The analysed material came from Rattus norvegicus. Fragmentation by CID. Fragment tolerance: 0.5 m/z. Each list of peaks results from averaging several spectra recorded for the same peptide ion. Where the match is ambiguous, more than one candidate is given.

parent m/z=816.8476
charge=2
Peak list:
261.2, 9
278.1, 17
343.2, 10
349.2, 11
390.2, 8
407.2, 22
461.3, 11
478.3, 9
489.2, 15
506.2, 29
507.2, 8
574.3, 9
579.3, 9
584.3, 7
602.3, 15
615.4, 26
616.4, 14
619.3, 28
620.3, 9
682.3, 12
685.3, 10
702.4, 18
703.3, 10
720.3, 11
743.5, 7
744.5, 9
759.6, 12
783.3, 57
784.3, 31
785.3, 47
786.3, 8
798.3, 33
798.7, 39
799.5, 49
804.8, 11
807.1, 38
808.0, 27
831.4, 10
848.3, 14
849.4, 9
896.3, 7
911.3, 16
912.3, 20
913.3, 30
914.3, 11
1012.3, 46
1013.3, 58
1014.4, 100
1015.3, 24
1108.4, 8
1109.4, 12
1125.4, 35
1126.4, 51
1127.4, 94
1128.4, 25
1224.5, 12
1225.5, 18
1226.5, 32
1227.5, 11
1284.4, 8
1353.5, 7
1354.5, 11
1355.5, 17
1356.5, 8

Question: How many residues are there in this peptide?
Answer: The peptide has 14 residues.

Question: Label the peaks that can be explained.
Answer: y3 +SDK at 349.2 | y5 +TE at 579.3 | y6 +C at 682.3 | y7 +C at 785.3 | y8 +Q at 913.3 | y9 +T at 1014.4 | y10 +L at 1127.4 | y11 +V at 1226.5 | y12 +E at 1355.5 | b2 +YN at 278.1 | b3 +E at 407.2 | b4 +V at 506.2 | b5 +L at 619.3 | b6 +T at 720.3 | b7 +Q at 848.3 | b11 at 1284.4 | y8-NH3 at 896.3 | y10-H2O at 1109.4 | b2-NH3 at 261.2 | b3-NH3 at 390.2 | b4-NH3 at 489.2 | b5-NH3 at 602.3 | b6-H2O at 702.4 | b7-NH3 at 831.4 | b12-H2O at 1353.5 | b12-NH3 at 1354.5 | y4 or a4 at 478.3 | b4 iso1 at 507.2 | b5 iso1 at 620.3 | y7 iso1 at 786.3 | b7 iso1 at 849.4 | y8 iso1 at 914.3 | y9 iso1 at 1015.3 | y10 iso1 at 1128.4 | y11 iso1 at 1227.5 | y12 iso1 at 1356.5

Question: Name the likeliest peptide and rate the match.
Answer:
1. YNEVLTQCCTESDK	99%

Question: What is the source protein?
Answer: Albumin (Alb, P02770), residues 185 to 198.

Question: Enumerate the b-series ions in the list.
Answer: b2, b3, b4, b5, b6, b7 and b11.

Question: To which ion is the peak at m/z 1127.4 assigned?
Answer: Ion: y10. m/z: 1127.4. Corresponds to the last 10 residues (LTQCCTESDK), charge 1+.

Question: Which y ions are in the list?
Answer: y3, y5, y6, y7, y8, y9, y10, y11 and y12.